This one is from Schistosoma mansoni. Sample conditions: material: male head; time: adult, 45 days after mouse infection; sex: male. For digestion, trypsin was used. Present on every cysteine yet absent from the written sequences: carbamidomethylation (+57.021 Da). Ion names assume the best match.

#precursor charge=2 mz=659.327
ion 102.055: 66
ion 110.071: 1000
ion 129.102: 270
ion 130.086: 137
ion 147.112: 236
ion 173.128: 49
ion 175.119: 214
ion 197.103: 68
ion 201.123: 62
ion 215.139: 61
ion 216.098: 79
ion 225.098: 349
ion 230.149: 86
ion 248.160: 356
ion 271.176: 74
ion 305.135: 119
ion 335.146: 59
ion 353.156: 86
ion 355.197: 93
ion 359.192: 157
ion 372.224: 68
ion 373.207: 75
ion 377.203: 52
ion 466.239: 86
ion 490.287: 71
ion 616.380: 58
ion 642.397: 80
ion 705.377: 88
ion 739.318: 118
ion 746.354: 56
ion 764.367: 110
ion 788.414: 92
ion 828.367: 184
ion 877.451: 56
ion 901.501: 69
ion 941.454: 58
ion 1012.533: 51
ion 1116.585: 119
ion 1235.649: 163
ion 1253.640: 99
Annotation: 147.112 -> y1; 248.160 -> y2; 377.203 -> y3; 490.287 -> y4; 705.377 -> y7; 225.098 -> b2; 353.156 -> b3; 466.239 -> b4; 828.367 -> b8; 941.454 -> b9; 129.102 -> y1-18; 130.086 -> y1-17; 230.149 -> y2-18; 359.192 -> y3-18; 788.414 -> y8-64; 901.501 -> y9-64; 1116.585 -> y11-64; 335.146 -> b3-18; 739.318 -> b7-18; 764.367 -> b8-64; 877.451 -> b9-64; 197.103 -> a2; 216.098 -> int. SQ; 102.055 -> imm(E); 110.071 -> imm(H)
Top candidate: HSQLM(ox)SGALETK
Posterior probability: 0.99
Elemental formula: C54H92N16O20S | Share of listed intensity explained: 75% | Cleavages seen: 8 of 11 | Source protein: Small ribosomal subunit protein uS13 (G4VH28) | Protein's organism: Schistosoma mansoni